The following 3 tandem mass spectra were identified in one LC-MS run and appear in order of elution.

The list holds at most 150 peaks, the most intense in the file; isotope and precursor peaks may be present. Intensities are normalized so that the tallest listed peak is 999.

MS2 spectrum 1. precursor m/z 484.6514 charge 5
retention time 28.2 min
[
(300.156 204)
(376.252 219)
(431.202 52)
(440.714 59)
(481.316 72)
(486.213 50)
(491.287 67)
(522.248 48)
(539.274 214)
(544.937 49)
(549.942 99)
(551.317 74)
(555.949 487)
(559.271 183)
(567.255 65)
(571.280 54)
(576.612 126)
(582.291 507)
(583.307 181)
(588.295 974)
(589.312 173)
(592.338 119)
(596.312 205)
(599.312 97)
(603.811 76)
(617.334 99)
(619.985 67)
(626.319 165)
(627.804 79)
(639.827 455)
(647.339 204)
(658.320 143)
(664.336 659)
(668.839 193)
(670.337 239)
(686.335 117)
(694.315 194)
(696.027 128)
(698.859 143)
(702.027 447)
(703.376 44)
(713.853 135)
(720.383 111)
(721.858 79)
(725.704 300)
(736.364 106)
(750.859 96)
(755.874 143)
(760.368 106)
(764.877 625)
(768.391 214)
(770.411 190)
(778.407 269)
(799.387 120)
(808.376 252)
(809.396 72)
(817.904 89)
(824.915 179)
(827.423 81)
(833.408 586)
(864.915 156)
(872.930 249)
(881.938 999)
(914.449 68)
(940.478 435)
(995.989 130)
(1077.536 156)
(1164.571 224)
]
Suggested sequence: IMALDLPHGGHLSHGYQTDTKK - very high
Peak assignments: int ALD at 300.156; y3 at 376.252; int HGYQ at 486.213; y4 at 491.287; y9 2+ at 539.274; y15 3+ at 555.949; y16 3+ at 588.295; y5 at 592.338; int PHGGHL at 599.312; y18 3+ at 664.336; y12-H2O 2+ at 698.859; y19 3+ at 702.027; y6-NH3 at 703.376; y6 at 720.383; y20 3+ at 725.704; y13 2+ at 736.364; y14-H2O 2+ at 755.874; y14 2+ at 764.877; y15 2+ at 833.408; y16-H2O 2+ at 872.930; y16 2+ at 881.938; b17 2+ at 914.449; y8 at 940.478; y18 2+ at 995.989; y9 at 1077.536; y10 at 1164.571

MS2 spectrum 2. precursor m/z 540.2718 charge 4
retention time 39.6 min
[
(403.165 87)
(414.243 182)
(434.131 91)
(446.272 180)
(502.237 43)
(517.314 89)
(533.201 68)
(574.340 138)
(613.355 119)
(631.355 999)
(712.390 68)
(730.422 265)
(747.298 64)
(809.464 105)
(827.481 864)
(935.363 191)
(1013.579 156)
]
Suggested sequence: GMDVVDM(ox)GNPLSVPVGGATLGR - high
Peak assignments: b4 at 403.165; y9 2+ at 414.243; y4 at 446.272; b5 at 502.237; y5 at 517.314; y6 at 574.340; y7-H2O at 613.355; y7 at 631.355; y8 at 730.422; y9-H2O at 809.464; y9 at 827.481; b9 at 935.363; y11 at 1013.579

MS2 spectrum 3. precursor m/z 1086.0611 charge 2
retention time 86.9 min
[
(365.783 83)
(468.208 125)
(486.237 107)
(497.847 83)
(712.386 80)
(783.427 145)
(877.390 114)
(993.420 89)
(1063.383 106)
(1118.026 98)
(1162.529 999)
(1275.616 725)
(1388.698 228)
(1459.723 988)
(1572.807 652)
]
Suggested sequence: ELQDIIAILGLDELSEEDR - high
Peak assignments: b4-H2O at 468.208; b6 at 712.386; b7 at 783.427; y7 at 877.390; y10 at 1162.529; y11 at 1275.616; y12 at 1388.698; y13 at 1459.723; y14 at 1572.807

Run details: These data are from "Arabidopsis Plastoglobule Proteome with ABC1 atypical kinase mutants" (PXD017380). The sample was sourced from Arabidopsis thaliana. Sample details: strain: Col-0; time: 2.5 weeks growth; medium: soil, 16 hour photoperiod. For digestion, trypsin was used. Instrument of acquisition: Q Exactive.